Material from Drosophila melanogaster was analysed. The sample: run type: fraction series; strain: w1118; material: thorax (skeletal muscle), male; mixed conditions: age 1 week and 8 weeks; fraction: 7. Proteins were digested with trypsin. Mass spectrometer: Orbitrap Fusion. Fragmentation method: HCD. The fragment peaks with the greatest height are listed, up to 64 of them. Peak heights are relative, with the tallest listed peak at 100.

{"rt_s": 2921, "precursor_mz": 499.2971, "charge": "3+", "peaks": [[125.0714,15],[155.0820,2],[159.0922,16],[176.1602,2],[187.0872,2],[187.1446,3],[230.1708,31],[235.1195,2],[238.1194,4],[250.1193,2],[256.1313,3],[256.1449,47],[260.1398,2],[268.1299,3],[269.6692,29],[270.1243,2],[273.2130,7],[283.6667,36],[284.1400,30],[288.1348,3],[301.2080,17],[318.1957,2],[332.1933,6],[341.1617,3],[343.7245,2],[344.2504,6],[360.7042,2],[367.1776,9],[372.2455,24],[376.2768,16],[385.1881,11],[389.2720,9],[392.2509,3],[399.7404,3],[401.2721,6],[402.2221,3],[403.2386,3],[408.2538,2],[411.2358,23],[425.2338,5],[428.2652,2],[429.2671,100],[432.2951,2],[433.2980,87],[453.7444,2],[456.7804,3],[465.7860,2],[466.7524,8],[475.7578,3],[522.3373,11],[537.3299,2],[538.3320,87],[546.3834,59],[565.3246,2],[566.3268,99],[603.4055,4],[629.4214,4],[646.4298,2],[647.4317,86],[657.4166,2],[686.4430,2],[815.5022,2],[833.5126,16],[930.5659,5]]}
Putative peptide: [TMT6plex]-AAGHPWTLGK[TMT6plex]
Estimated probability: 99%
Not ruled out: -
Theoretical neutral mass: 1494.8713 Da | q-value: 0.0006 | Precursor neutral mass: 1494.869 Da | Order taken from the database: none
Peak assignments: 429.2671 b3, 566.3268 b4, 433.2980 y2, 538.3320 a4, 647.4317 y4, 546.3834 y3, 256.1449 int(PW-28), 283.6667 b4^2+, 230.1708 whole tag, 284.1400 int(PW), 372.2455 b2, 301.2080 b1, 833.5126 y5, 159.0922 Imm-W, 376.2768 y1, 385.1881 int(PWT), 367.1776 int(PWT-18), 466.7524 b7-18^2+, 273.2130 a1, 344.2504 a2, 401.2721 a3, 332.1933 b5^2+, 930.5659 y6, 425.2338 b6^2+, 629.4214 y4-18, 475.7578 b7^2+, 288.1348 int(WT), 456.7804 y6-18^2+, 235.1195 int(HP), 408.2538 y5-18^2+, 270.1243 int(WT-18), 815.5022 y5-18, 465.7860 y6^2+, 260.1398 int(WT-28)